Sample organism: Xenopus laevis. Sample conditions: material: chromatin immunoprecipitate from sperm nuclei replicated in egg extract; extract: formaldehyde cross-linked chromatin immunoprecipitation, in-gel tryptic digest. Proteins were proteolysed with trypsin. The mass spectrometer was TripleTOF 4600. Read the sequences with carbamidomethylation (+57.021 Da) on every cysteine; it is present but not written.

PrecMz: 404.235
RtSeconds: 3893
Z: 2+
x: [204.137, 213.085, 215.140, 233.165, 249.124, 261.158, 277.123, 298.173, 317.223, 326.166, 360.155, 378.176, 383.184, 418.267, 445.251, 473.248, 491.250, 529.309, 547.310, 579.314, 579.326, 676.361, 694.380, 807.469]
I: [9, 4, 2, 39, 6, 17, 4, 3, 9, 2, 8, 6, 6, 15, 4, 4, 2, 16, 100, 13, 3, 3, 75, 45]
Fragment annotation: 547.31 -> y5; 694.38 -> y6; 807.47 -> prec; 233.17 -> a2; 261.16 -> b2; 418.27 -> y4; 204.14 -> y2; 317.22 -> y3; 473.25 -> b4-H2O; 676.36 -> y6-H2O; 215.14 -> int TI; 491.25 -> b4
Rank 1: LFETIGK [99%]
Theoretical neutral mass: 806.4538 Da
Explained intensity: 81%
Cleavages seen: 5 of 6
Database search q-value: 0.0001